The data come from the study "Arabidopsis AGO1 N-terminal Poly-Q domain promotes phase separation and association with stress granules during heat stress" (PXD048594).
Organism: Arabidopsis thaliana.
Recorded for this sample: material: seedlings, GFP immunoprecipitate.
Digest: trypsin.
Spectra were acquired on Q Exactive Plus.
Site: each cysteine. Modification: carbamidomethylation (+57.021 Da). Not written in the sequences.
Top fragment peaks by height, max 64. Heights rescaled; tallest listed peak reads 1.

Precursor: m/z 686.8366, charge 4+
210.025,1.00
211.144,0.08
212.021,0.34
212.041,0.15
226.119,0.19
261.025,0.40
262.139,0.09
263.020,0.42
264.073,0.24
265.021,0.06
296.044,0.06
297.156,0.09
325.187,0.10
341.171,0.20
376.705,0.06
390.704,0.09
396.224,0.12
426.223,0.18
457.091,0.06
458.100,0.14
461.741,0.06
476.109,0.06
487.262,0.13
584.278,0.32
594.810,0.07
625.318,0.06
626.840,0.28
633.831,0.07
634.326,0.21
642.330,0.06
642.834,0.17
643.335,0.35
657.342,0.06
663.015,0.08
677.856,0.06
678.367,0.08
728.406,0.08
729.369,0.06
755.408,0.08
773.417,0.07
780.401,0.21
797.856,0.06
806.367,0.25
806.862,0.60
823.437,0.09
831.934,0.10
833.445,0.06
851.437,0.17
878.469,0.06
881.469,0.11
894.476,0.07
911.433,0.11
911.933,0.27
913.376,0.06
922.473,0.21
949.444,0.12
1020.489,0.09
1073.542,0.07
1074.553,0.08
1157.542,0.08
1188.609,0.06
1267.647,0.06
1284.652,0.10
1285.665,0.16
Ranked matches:
* NRPSEPVAAPLPQNDHAGYGGQPAGSR via the M+1 peak 60%
* NRPSEPVAAPLPQN(deam)DHAGYGGQPAGSR 25%
Either deamidation, or the instrument picked a heavier isotope.
Labelled peaks (top candidate):
210.025,1.00 "none"
211.144,0.08 "none"
212.021,0.34 "none"
212.041,0.15 "none"
226.119,0.19 "internal PAG"
261.025,0.40 "none"
262.139,0.09 "none"
263.020,0.42 "none"
264.073,0.24 "none"
265.021,0.06 "none"
296.044,0.06 "none"
297.156,0.09 "internal QPA"
325.187,0.10 "none"
341.171,0.20 "b6++"
376.705,0.06 "none"
390.704,0.09 "b7++"
396.224,0.12 "none"
426.223,0.18 "b8++"
457.091,0.06 "none"
458.100,0.14 "none"
461.741,0.06 "b9++"
476.109,0.06 "none"
487.262,0.13 "y5"
584.278,0.32 "b5"
594.810,0.07 "none"
625.318,0.06 "none"
626.840,0.28 "none"
633.831,0.07 "none"
634.326,0.21 "none"
642.330,0.06 "none"
642.834,0.17 "none"
643.335,0.35 "none"
657.342,0.06 "none"
663.015,0.08 "none"
677.856,0.06 "none"
678.367,0.08 "none"
728.406,0.08 "none"
729.369,0.06 "y8"
755.408,0.08 "none"
773.417,0.07 "none"
780.401,0.21 "b7"
797.856,0.06 "y16-NH3++"
806.367,0.25 "y16++"
806.862,0.60 "y16++ iso1"
823.437,0.09 "a8"
831.934,0.10 "none"
833.445,0.06 "none"
851.437,0.17 "b8"
878.469,0.06 "none"
881.469,0.11 "none"
894.476,0.07 "a9"
911.433,0.11 "y18++"
911.933,0.27 "y18++ iso1"
913.376,0.06 "none"
922.473,0.21 "b9"
949.444,0.12 "y10"
1020.489,0.09 "y11"
1073.542,0.07 "none"
1074.553,0.08 "none"
1157.542,0.08 "y12"
1188.609,0.06 "none"
1267.647,0.06 "none"
1284.652,0.10 "none"
1285.665,0.16 "none"